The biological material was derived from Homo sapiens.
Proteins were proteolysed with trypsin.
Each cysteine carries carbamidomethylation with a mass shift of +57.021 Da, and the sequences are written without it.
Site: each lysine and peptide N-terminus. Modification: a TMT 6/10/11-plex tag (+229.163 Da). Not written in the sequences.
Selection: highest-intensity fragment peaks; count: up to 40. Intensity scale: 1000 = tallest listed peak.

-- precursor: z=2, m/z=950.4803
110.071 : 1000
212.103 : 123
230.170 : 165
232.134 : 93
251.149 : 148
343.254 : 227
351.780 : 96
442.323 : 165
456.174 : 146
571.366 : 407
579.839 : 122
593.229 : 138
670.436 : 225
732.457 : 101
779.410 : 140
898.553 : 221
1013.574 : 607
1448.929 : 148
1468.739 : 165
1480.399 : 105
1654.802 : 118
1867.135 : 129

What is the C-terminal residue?
Tyrosine (Y)

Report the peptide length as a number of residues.
Length: 14 residues.

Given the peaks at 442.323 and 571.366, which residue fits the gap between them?
The gap equals 129.043 and corresponds to glutamate (E), which has a residue mass of 129.043.

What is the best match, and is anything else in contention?
  LVEVLDDPNEDHLY 0.99

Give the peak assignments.
b1 343.254
b2 442.323
b3 571.366
b4 670.436
b6 898.553
b7 1013.574
b11 1468.739
PN internal 212.103
HL internal 251.149
DPNE internal 456.174
PNEDH internal 593.229
imm. H 110.071
intact tag 230.170

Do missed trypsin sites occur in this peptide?
None present.

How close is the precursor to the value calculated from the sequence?
Since the calculated m/z is 950.4805, the error works out to -0.2 ppm.